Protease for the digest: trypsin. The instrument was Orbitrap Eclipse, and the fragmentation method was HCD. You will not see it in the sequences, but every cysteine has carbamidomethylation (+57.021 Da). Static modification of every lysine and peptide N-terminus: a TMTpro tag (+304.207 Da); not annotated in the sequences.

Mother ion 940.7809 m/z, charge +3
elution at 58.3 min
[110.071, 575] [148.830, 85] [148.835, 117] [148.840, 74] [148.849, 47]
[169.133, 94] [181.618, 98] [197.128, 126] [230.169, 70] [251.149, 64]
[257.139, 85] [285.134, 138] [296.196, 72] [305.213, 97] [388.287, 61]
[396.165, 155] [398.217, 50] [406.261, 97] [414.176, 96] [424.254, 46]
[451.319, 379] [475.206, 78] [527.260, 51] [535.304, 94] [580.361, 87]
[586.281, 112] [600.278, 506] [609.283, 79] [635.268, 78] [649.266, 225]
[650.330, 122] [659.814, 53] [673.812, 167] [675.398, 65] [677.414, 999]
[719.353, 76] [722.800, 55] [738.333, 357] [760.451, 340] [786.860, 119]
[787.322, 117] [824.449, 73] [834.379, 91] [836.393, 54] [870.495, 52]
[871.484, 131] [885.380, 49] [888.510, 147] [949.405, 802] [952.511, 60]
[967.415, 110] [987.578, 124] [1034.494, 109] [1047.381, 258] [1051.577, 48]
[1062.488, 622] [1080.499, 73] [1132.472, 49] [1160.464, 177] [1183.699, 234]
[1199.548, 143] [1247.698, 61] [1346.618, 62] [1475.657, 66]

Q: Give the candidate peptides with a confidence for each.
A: TEDS(ph)DDIHFEPVVQM(ox)PEK, probability 0.99

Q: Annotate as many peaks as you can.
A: 451.319 = y1 | 580.361 = y2 | 677.414 = y3 | 824.449 = y4 | 952.511 = y5 | 1051.577 = y6 | 1247.698 = y8 | 406.261 = b1 | 535.304 = b2 | 650.330 = b3 | 1047.381 = b6 | 1160.464 = b7 | 649.266 = b8^2 | 722.800 = b9^2 | 787.322 = b10^2 | 885.380 = b12^2 | 760.451 = y4-64 | 888.510 = y5-64 | 987.578 = y6-64 | 1183.699 = y8-64 | 719.353 = b4-98 | 834.379 = b5-98 | 949.405 = b6-98 | 1062.488 = b7-98 | 1199.548 = b8-98 | 600.278 = b8-98^2 | 1346.618 = b9-98 | 673.812 = b9-98^2 | 1475.657 = b10-98 | 738.333 = b10-98^2 | 786.860 = b11-98^2 | 836.393 = b12-98^2 | 1132.472 = a7 | 169.133 = internal-PV-28 | 197.128 = internal-PV | 251.149 = internal-IH | 257.139 = internal-HF-28 | 285.134 = internal-HF | 296.196 = internal-PVV | 396.165 = internal-HFE-18 | 398.217 = internal-IHF | 414.176 = internal-HFE | 424.254 = internal-PVVQ | 527.260 = internal-IHFE | 110.071 = Imm-H | 305.213 = tag ion

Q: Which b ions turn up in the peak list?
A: b1, b2, b3, b6, b7, b8, b9, b10 and b12.

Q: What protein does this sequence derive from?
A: RANBP2-like and GRIP domain-containing protein 1 (RGPD1, P0DJD0), residues 1014 to 1031; number of other genes with the same peptide: 6.

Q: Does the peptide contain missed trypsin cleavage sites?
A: Zero missed sites.